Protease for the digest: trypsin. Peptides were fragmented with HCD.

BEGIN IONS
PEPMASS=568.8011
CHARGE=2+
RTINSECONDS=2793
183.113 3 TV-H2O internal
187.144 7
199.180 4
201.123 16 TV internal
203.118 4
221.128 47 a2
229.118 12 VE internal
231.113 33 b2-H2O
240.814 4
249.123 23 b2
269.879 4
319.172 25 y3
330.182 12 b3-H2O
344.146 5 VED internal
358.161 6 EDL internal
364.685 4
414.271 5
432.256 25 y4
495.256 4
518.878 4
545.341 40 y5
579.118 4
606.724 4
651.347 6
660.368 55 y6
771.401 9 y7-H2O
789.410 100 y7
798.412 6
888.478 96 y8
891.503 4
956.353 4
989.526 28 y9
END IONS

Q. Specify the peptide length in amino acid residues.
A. 10 amino acid residues.

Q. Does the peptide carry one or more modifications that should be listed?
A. The answer is no.

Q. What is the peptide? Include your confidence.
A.
- FTVEDLISGR	0.99

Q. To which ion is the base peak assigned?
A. For m/z 789.410, the assignment is y7: the last 7 residues (EDLISGR), charge 1+.

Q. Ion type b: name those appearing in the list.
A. b2.

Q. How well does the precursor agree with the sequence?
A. Error +0.3 ppm vs. calculated m/z 568.8009.